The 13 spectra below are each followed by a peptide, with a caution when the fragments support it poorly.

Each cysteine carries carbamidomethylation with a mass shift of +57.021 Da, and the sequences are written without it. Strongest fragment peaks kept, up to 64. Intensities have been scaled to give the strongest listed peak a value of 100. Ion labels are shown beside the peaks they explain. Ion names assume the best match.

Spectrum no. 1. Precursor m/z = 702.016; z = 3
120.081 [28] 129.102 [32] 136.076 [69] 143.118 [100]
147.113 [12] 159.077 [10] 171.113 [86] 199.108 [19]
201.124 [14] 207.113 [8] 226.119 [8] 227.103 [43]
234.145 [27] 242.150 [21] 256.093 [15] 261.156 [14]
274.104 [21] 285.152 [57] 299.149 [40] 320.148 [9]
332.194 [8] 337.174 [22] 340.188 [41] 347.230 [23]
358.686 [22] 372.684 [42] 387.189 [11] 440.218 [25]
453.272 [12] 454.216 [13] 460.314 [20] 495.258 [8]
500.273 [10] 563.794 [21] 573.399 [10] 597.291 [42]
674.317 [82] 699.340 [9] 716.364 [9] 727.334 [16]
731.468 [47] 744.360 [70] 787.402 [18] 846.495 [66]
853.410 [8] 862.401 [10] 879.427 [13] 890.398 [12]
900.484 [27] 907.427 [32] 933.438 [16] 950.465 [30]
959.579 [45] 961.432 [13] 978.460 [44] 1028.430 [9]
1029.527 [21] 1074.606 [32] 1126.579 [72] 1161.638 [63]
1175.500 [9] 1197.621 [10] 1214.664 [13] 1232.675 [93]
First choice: no confident match

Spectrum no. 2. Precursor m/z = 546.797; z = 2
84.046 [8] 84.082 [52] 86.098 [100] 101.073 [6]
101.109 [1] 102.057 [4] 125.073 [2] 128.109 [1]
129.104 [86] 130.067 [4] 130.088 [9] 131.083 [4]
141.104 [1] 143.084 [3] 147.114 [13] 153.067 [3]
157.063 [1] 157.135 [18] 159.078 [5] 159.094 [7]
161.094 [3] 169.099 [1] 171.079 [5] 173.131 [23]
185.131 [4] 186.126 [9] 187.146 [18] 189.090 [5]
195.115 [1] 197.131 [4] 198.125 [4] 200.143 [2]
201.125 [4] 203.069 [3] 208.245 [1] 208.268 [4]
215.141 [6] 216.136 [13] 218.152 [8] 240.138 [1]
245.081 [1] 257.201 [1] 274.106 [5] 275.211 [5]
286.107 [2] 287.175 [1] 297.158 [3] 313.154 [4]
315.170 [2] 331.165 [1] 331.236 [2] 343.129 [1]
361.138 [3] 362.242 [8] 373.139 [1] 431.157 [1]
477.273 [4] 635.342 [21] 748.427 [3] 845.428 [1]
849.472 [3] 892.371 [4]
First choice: not identified

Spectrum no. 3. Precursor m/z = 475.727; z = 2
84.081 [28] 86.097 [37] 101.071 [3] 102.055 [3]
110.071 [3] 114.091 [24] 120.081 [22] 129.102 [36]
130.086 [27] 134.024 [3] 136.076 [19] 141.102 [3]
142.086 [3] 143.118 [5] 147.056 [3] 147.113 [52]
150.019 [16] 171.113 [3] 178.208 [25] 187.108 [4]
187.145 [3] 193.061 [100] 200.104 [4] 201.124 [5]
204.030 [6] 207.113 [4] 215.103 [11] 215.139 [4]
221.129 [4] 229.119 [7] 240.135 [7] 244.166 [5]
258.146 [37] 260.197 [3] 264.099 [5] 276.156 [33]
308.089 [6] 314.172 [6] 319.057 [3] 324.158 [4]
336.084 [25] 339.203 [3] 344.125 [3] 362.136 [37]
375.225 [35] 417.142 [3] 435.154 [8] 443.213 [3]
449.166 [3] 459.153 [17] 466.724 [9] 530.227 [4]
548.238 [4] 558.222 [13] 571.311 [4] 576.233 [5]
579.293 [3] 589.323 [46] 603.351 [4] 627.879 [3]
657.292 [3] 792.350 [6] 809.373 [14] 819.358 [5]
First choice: unassigned

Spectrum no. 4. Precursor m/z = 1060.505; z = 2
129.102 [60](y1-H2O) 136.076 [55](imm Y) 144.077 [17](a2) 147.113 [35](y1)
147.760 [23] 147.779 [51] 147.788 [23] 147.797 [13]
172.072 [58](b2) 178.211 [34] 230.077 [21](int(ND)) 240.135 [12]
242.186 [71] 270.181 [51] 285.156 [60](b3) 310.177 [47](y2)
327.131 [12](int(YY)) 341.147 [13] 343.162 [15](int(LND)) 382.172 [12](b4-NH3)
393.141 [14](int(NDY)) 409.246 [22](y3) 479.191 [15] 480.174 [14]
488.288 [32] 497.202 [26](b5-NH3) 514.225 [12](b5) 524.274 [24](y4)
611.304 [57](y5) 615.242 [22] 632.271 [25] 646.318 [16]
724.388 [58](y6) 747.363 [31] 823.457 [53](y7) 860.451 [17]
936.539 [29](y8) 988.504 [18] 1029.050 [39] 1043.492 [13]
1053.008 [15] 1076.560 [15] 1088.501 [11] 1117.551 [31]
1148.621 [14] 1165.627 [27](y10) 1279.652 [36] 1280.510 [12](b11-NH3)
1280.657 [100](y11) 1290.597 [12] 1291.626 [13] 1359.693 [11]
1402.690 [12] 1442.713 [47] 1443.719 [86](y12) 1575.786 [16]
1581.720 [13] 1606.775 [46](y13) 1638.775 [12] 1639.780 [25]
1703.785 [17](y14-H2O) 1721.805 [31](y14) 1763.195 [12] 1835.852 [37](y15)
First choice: NGLNDYYDNN[Deamidated]IVLSDVYK (0.35); or NGLNDYYDN[Deamidated]NIVLSDVYK (0.35); or NGLNDYYDNNIVLSDVYK at M+1 (0.20)

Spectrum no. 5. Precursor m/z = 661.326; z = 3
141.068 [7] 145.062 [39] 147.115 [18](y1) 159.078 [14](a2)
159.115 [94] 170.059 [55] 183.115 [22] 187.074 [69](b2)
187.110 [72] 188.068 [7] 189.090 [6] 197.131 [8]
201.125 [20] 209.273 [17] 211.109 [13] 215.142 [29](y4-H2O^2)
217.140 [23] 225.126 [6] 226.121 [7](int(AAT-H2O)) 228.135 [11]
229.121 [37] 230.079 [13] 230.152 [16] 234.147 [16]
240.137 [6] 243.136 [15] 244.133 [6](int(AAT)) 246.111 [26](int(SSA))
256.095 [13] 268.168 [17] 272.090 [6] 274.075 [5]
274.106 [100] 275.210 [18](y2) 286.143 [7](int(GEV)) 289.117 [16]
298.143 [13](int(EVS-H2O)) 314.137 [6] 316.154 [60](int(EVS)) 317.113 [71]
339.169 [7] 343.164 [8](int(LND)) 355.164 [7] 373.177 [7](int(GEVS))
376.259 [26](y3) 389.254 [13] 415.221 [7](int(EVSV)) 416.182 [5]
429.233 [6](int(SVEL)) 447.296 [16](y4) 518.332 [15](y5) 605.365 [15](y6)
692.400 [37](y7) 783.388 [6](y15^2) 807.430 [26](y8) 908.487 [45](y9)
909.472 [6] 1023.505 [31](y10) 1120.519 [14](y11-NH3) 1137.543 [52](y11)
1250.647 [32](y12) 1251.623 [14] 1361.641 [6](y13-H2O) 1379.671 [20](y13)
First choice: [Acetyl]-SGEVSVELNDTDSSAATKK at M+2 (0.99)
Explained intensity: 45%
Order taken from the database: S1-G2, E3-V4, S5-V6

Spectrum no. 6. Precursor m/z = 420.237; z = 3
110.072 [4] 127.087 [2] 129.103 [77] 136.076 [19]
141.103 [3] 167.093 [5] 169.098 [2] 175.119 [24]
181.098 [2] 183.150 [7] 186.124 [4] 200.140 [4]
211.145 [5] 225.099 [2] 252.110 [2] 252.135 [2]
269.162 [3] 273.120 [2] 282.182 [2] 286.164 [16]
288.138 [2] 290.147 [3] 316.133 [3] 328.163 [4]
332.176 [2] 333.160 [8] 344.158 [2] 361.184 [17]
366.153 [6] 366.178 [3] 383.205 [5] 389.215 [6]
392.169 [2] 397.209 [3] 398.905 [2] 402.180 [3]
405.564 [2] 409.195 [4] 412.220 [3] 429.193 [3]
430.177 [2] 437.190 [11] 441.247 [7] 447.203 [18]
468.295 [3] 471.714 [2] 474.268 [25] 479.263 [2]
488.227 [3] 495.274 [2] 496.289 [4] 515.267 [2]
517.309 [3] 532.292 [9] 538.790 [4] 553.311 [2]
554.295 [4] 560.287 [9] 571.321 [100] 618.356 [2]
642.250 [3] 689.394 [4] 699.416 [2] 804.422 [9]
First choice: unassigned

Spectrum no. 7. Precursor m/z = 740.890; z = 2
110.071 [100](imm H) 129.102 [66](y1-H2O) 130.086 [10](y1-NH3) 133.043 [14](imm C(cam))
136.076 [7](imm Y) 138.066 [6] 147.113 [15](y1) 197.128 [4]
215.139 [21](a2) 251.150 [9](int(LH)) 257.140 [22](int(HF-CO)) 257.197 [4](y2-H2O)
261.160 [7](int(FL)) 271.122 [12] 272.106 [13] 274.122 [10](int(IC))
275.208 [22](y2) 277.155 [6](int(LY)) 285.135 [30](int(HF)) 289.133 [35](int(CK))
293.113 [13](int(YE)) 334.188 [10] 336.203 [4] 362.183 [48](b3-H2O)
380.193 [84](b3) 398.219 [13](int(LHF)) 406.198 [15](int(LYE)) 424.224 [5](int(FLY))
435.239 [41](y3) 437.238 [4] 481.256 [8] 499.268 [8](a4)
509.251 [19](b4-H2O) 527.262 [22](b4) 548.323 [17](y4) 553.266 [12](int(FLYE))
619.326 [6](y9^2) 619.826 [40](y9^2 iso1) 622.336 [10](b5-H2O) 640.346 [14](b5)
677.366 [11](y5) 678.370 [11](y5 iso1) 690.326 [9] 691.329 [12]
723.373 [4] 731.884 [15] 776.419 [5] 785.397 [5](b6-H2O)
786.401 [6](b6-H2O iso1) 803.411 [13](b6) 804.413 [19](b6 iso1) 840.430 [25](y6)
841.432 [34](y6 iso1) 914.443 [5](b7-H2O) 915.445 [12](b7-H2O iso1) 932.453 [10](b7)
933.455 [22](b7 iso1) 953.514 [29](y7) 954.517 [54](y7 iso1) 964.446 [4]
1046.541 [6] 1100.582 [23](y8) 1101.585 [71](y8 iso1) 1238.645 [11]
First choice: ELHFLYEICKK at M+1 (0.99)
Explained intensity: 89%
Order taken from the database: E1-L2

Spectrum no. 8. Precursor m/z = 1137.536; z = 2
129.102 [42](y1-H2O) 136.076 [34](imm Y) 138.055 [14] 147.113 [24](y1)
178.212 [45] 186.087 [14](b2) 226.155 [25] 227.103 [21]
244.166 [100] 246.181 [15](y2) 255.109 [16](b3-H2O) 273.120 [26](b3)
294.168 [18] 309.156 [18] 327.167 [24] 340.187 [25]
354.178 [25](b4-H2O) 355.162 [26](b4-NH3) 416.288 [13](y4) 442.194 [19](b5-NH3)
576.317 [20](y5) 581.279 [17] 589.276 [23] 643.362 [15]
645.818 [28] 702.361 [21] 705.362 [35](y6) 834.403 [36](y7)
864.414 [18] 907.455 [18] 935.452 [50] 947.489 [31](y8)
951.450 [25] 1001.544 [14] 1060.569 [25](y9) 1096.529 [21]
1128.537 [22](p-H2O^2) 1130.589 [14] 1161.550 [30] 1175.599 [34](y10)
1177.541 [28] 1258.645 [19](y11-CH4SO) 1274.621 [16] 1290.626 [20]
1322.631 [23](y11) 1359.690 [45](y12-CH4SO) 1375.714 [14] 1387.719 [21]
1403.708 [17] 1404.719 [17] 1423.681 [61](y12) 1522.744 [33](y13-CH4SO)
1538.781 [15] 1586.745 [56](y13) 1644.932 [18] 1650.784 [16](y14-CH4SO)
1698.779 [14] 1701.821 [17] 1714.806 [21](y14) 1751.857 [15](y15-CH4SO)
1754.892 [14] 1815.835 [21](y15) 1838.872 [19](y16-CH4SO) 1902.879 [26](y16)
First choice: QGSVSTQYTM[Oxidation]DLLEECGLVK (0.99)
Explained intensity: 51%
Order taken from the database: Q1-G2, G17-L18

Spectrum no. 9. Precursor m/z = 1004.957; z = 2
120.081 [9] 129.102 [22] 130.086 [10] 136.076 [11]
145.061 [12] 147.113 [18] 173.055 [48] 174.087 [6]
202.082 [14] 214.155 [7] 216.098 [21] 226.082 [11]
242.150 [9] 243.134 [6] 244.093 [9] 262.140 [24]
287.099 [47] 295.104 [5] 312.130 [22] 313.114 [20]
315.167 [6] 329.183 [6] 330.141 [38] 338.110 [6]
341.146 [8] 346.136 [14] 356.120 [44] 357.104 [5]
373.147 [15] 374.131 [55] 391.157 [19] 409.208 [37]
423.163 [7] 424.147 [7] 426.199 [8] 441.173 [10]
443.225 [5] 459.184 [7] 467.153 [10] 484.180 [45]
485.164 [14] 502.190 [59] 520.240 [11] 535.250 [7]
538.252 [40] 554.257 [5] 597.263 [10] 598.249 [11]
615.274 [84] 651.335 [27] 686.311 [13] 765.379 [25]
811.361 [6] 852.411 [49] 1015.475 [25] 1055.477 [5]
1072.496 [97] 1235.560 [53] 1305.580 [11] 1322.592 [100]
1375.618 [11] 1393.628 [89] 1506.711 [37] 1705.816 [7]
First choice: none found

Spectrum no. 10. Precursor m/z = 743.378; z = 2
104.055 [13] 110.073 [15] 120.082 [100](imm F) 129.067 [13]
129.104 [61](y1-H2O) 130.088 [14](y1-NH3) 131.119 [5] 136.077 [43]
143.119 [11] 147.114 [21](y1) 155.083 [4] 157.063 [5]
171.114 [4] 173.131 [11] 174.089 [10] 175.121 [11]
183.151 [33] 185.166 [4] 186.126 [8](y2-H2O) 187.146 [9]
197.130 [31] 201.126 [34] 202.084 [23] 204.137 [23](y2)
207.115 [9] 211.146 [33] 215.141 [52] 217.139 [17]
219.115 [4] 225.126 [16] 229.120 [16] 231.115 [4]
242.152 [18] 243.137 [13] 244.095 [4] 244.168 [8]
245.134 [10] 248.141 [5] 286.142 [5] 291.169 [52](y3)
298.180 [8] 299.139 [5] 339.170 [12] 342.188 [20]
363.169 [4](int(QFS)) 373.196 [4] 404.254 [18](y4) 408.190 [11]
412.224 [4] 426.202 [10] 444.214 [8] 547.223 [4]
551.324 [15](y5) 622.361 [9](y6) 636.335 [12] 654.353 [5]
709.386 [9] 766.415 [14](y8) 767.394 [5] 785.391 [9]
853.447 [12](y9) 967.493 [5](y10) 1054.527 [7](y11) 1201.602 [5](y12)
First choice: [Acetyl]-IQFSNSGSAFISGK at M+1 (0.90); or [Acetyl]-IQ[Deamidated]FSNSGSAFISGK (0.10)
The 1 Da shift has two readings: isotope or deamidation.
Explained intensity: 37%
Order taken from the database: I1-Q2, G7-S8

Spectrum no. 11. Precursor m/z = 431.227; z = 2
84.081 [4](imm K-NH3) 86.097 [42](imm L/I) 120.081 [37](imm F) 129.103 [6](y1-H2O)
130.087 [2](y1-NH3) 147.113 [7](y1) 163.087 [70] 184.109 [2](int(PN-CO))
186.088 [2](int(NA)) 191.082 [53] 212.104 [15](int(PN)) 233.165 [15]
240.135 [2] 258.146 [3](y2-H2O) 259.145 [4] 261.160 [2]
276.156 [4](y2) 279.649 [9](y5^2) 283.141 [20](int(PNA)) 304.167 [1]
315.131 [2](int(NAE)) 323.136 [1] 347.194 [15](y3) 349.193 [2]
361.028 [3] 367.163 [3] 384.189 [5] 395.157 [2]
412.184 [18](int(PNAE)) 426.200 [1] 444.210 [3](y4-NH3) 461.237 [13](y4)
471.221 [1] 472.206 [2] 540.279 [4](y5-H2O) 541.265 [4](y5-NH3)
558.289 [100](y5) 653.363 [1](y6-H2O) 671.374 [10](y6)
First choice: [Acetyl]-FIPNAEK at M+1 (0.90)
Explained intensity: 66%
Order taken from the database: none

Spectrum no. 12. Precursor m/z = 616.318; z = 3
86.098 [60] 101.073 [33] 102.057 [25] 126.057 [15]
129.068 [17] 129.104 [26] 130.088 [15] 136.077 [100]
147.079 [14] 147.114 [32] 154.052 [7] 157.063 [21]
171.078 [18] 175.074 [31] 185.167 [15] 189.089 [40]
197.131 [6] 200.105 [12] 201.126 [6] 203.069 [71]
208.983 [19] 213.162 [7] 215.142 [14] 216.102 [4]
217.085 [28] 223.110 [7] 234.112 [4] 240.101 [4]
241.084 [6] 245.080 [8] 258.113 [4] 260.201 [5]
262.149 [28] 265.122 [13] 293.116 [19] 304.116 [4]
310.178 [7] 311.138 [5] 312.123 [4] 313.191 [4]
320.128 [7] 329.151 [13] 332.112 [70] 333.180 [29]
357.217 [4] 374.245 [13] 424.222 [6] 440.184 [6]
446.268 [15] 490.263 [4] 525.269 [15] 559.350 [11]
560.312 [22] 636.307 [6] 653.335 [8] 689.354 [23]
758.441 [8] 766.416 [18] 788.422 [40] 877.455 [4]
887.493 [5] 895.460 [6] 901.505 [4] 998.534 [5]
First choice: no peptide assigned

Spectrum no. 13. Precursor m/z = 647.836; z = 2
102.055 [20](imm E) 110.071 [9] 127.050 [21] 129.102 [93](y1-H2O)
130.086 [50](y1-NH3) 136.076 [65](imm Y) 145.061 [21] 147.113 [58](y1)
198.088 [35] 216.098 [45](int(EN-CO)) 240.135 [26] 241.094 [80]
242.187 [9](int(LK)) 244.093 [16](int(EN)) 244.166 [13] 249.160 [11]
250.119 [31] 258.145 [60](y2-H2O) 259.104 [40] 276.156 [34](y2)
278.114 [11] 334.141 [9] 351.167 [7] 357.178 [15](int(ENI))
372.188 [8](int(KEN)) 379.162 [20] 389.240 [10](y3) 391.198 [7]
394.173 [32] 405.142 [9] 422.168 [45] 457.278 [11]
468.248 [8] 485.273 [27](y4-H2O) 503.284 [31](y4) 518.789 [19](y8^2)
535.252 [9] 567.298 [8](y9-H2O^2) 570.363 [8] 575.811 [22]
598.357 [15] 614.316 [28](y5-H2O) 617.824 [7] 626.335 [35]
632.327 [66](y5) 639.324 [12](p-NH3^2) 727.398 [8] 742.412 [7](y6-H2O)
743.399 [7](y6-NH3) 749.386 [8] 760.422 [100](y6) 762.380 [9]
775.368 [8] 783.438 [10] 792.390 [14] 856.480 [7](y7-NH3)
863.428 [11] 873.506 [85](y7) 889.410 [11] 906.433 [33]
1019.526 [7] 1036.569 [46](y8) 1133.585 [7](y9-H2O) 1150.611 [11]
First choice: [Acetyl]-TN[Deamidated]YLKENIEK (0.90)
Explained intensity: 58%
Order taken from the database: T1-N2

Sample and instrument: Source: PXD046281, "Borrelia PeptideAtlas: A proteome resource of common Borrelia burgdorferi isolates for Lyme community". The origin of the sample is Borreliella burgdorferi.